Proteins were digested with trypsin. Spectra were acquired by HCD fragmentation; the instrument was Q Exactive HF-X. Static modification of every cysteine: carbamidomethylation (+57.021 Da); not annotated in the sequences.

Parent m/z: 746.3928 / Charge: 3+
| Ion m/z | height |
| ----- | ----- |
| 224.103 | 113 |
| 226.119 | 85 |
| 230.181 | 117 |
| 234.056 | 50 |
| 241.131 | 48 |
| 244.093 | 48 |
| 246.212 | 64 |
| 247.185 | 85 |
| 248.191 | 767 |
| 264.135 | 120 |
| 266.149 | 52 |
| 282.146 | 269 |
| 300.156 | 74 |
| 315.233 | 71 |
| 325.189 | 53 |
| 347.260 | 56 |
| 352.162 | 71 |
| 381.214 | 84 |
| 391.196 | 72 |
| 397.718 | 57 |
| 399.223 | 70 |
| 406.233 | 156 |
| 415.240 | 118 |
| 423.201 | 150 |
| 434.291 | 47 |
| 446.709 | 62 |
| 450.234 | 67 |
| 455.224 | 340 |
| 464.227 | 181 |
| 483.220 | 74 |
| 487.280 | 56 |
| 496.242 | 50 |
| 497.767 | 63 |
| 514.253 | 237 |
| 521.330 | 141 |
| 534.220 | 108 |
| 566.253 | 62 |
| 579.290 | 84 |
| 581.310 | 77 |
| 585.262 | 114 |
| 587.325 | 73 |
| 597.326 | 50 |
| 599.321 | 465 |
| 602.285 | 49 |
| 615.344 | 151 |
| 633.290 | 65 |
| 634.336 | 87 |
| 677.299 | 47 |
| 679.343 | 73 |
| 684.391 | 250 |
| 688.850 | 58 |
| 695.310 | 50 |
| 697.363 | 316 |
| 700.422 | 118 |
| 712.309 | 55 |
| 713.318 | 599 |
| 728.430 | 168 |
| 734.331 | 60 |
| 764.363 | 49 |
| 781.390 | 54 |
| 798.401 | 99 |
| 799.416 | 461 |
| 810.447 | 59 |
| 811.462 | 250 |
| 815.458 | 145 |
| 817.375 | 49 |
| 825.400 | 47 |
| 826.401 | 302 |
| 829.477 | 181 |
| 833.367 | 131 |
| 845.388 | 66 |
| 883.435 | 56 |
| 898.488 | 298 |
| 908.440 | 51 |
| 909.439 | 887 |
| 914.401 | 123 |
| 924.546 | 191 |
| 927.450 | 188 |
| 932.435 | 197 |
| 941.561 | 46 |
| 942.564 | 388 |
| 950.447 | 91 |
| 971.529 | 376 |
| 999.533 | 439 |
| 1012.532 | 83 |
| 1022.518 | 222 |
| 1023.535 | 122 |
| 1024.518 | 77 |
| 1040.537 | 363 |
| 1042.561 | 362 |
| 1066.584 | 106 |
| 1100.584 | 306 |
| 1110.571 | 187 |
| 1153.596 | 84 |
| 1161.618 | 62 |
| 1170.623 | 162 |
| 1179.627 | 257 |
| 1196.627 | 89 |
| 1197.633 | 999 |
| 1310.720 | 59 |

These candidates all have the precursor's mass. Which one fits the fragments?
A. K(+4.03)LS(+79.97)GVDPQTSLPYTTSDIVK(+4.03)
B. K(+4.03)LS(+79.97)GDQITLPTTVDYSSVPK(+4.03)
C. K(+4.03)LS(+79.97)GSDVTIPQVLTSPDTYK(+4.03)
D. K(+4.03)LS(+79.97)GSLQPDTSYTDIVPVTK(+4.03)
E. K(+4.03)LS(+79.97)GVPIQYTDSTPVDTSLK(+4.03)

Option B.

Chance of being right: 0.99
Ion assignments: {"230.181": "y2-H2O", "244.093": "int. DQ", "246.212": "b2", "248.191": "y2", "282.146": "int. PTT-H2O", "300.156": "int. PTT", "315.233": "b3-H3PO4", "347.260": "y3", "399.223": "int. PTTV", "415.240": "b8-H3PO4 2+", "434.291": "y4", "455.224": "b8-H2O 2+", "464.227": "b8 2+", "487.280": "b5-H3PO4", "514.253": "int. PTTVD", "521.330": "y5", "585.262": "b5", "599.321": "y11 2+", "615.344": "b6-H3PO4", "684.391": "y6", "695.310": "b6-H2O", "713.318": "b6", "728.430": "b7-H3PO4", "799.416": "y7", "826.401": "b7", "829.477": "b8-H3PO4", "898.488": "y8", "909.439": "b8-H2O", "927.450": "b8", "942.564": "b9-H3PO4", "999.533": "y9", "1022.518": "b9-H2O", "1040.537": "b9", "1100.584": "y10", "1179.627": "y11-H2O", "1197.633": "y11", "1310.720": "y12"}